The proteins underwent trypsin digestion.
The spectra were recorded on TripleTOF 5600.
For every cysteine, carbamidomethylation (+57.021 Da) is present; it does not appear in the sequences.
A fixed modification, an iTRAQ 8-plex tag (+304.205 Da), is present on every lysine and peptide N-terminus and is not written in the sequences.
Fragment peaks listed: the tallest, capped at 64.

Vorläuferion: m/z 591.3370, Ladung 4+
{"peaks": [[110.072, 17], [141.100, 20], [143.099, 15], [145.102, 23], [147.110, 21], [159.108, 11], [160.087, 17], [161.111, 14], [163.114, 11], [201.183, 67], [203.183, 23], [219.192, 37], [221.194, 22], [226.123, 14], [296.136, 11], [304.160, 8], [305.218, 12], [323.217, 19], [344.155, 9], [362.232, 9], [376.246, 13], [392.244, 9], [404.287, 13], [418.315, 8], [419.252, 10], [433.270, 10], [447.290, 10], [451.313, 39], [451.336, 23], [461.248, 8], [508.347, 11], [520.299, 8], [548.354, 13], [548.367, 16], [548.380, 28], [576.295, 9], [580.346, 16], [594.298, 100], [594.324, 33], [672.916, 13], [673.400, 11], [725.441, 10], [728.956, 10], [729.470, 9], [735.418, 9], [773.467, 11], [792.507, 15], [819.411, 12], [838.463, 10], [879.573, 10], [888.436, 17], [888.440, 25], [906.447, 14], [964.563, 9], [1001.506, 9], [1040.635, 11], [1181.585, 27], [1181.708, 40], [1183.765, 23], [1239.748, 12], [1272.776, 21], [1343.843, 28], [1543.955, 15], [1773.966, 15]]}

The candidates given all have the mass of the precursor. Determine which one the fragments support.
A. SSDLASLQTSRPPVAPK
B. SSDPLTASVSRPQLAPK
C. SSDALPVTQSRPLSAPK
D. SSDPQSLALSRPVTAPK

Option D, SSDPQSLALSRPVTAPK.

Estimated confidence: 99%
Annotated peaks: 392.244 [b1]; 451.313 [y1]; 548.367 [y2]; 576.295 [b3-H2O]; 580.346 [y8++]; 594.298 [b3]; 728.956 [y11++]; 819.411 [b5]; 888.436 [b6-H2O]; 906.447 [b6]; 1001.506 [b7-H2O]; 1272.776 [y9]; 1343.843 [y10]; 1543.955 [y12]